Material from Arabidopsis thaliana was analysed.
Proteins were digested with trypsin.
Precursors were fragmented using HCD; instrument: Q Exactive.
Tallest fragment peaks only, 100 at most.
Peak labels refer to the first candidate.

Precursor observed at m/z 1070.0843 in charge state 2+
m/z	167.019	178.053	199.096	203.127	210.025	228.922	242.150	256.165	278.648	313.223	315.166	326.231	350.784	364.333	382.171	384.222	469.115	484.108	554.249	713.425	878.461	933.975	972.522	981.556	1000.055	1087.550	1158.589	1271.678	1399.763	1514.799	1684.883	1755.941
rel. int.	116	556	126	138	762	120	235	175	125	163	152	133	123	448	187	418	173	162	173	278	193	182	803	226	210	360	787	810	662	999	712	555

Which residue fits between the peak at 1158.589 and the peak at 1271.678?
Difference 113.089, in line with leucine or isoleucine (L/I) (residue mass 113.084).

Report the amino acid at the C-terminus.
Arginine, R.

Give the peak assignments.
mz,ion
713.425,y7
972.522,y9 +C(cam)V
1087.550,y10 +D
1158.589,y11 +A
1271.678,y12 +L
1399.763,y13 +K
1514.799,y14 +D
1684.883,y16 +GI
1755.941,y17 +A
878.461,y17++
256.165,b3 +AAL
384.222,b4 +Q
981.556,b10
933.975,y18-NH3++
242.150,int LQ
313.223,int KLA

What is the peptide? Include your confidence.
* AALQAGIDKLADC(cam)VGLTLGPR (0.99)